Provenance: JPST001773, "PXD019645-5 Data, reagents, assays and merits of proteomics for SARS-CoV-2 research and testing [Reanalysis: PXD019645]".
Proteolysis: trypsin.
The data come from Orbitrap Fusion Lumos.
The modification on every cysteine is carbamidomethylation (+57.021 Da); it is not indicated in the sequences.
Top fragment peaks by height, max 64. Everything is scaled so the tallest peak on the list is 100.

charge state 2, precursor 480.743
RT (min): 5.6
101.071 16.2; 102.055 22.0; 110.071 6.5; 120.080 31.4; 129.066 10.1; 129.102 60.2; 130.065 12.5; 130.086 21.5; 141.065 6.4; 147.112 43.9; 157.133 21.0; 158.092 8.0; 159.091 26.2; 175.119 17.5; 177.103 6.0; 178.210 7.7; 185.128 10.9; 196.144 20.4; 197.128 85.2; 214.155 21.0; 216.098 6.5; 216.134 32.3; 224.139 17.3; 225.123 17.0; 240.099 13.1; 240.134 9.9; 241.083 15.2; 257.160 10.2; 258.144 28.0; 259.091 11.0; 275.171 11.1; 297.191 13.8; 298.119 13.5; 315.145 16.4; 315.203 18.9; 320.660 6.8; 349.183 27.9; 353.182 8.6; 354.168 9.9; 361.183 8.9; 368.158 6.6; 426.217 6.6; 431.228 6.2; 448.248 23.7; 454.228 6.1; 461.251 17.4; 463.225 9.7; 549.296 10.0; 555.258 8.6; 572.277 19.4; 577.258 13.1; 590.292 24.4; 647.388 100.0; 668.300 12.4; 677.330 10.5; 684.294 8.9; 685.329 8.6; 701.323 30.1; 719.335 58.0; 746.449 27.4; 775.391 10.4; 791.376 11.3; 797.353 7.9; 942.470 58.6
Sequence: QLEEWQK
Match probability: 0.99
Runners-up: none found
Chemical formula: C43H65N11O14
Calculated mass: 959.4712 Da
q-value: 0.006
Annotated peaks: 129.102 y1-H2O+, 719.335 y5+, 147.112 y1+, 701.323 y5-H2O+, 258.144 y2-NH3+, 159.091 imm. W, 590.292 y4+, 102.055 imm. E, 130.086 y1-NH3+, 214.155 a2+, 572.277 y4-H2O+, 461.251 y3+, 224.139 b2-H2O+, 225.123 b2-NH3+, 101.071 a1+, 668.300 b5-H2O+, 275.171 y2+, 257.160 y2-H2O+, 354.168 b3-NH3+, 353.182 b3-H2O+